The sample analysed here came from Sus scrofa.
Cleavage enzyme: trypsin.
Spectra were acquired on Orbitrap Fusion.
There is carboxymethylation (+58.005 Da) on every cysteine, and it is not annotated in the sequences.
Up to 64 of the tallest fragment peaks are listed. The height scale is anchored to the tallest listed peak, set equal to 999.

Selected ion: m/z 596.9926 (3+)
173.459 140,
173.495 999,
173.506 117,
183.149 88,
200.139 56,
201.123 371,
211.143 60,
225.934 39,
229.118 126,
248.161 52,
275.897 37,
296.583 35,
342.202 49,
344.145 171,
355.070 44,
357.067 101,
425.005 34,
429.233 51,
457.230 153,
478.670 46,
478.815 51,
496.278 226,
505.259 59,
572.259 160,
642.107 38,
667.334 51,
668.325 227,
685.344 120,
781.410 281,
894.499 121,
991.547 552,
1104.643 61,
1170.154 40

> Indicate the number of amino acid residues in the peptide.
It contains 15 residues.

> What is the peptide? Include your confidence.
DLLDDILPLLYQETK
Assignment confidence: firm

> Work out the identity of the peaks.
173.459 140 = ?,
173.495 999 = ?,
173.506 117 = ?,
183.149 88 = int(LP-28),
200.139 56 = ?,
201.123 371 = a2,
211.143 60 = int(LP),
225.934 39 = ?,
229.118 126 = b2,
248.161 52 = y2,
275.897 37 = ?,
296.583 35 = ?,
342.202 49 = b3,
344.145 171 = int(LDD),
355.070 44 = ?,
357.067 101 = ?,
425.005 34 = ?,
429.233 51 = a4,
457.230 153 = b4,
478.670 46 = ?,
478.815 51 = ?,
496.278 226 = y8(2+),
505.259 59 = y4,
572.259 160 = b5,
642.107 38 = ?,
667.334 51 = b6-18,
668.325 227 = y5,
685.344 120 = b6,
781.410 281 = y6,
894.499 121 = y7,
991.547 552 = y8,
1104.643 61 = ?,
1170.154 40 = ?

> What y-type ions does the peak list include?
y2, y4, y5, y6, y7 and y8.

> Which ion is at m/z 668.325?
Assignment for m/z 668.325: y5, i.e. the last 5 residues (YQETK), charge 1+.

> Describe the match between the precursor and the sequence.
Against the calculated m/z of 596.9925, the error is +0.2 ppm.

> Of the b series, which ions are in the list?
b2, b3, b4, b5 and b6.